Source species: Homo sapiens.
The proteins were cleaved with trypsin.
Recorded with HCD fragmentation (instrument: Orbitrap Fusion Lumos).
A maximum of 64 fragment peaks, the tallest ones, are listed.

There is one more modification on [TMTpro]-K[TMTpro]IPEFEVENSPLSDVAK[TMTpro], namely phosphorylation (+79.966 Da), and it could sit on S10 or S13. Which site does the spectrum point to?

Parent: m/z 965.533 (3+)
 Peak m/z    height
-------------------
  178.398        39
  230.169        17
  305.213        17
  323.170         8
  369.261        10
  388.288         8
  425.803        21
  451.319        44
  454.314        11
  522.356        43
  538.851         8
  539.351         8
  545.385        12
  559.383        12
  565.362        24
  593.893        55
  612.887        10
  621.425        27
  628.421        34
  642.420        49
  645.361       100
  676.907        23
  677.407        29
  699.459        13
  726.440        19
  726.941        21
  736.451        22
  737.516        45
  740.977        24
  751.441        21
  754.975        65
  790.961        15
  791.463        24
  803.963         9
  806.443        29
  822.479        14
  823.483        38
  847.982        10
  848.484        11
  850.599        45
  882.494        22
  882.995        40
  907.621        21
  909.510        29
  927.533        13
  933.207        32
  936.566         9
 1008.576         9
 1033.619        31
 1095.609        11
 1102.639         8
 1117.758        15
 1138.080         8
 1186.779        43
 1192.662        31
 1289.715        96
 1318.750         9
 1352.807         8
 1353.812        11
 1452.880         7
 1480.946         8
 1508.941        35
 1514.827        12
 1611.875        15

The signal assigned to y5 at 823.483, y6 at 936.566 and y7 at 1033.619 is compatible with S10 and not with S13. The site is S10, that is, [TMTpro]-K[TMTpro]IPEFEVENS[Phospho]PLSDVAK[TMTpro].

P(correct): 0.99
Peak annotations:
305.213	tag ion
369.261	b1^2+
425.803	b2^2+
451.319	y1
522.356	y2
538.851	b4^2+
539.351	b4^2+ isotope
621.425	y3
676.907	b6^2+
677.407	b6^2+ isotope
726.440	b7^2+
726.941	b7^2+ isotope
736.451	y4
737.516	b1
790.961	b8^2+
791.463	b8^2+ isotope
823.483	y5
847.982	b9^2+
848.484	b9^2+ isotope
850.599	b2
882.494	b10-H3PO4^2+
882.995	b10-H3PO4^2+ isotope
936.566	y6
1033.619	y7
1102.639	y8-H3PO4
1352.807	b6
1353.812	b6 isotope